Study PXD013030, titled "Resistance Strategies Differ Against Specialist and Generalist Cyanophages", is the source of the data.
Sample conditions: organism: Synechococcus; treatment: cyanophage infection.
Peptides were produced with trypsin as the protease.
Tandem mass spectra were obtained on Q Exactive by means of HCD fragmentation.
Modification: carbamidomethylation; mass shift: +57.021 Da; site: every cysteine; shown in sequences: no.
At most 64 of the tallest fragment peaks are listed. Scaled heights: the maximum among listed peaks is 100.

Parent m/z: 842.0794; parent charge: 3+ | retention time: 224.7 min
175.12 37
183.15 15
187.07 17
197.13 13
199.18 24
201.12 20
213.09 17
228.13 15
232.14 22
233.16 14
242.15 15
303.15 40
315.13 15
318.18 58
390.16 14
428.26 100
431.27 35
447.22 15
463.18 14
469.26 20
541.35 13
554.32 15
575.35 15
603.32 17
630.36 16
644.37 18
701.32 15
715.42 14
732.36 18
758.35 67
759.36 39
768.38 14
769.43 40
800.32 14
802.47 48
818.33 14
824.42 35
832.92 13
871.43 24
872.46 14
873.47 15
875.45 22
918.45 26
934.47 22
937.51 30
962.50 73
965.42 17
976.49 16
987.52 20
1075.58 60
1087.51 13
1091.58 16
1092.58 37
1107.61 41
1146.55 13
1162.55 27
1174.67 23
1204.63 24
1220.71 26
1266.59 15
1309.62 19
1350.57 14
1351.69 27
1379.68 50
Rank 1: EETETDLFGEQAVLCGGLSELVK, good, 90%
Mods: only the fixed ones
Mass error: +4.5 ppm
Share of listed intensity explained: 17%
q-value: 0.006
Observed mass: 2523.216 Da
Order not fixed by the main ion series: E1-L7, G9-A12, G16-L18, S19-K23
Peak identities: 575.35 = y5, 800.32 = b7-H2O, 802.47 = y8, 818.33 = b7, 962.50 = y9, 965.42 = b8, 1075.58 = y10, 1174.67 = y11, 1350.57 = b12
Likely interfering peptide: EMIYDLWEAATGQR, 2+, precursor 841.90. Ions: 175.12 = y1, 603.32 = y6, 732.36 = y7, 918.45 = y8, 1309.62 = y11